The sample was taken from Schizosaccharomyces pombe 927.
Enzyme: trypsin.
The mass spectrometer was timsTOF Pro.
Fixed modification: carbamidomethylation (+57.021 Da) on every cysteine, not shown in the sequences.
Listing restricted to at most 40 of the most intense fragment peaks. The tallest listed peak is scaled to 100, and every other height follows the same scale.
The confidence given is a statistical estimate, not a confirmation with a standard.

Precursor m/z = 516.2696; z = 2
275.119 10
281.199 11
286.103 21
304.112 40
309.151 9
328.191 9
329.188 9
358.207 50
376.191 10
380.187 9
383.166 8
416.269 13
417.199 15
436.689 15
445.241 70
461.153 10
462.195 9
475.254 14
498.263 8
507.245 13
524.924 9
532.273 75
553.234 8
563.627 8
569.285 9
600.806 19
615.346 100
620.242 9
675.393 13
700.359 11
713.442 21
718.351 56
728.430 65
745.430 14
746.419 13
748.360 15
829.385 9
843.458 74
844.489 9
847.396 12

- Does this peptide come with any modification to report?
  Negative.

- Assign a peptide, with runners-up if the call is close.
  STDLVASGPGK - firm

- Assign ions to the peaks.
  b3-H2O 286.103; b3 304.112; y4 358.207; b4 417.199; y5 445.241; y7 615.346; y8 728.430; y9 843.458
Likely interfering peptide: DAEWGAEQK (2+, m/z 517.23): y4 475.254; y5 532.273; y6 718.351; y7 847.396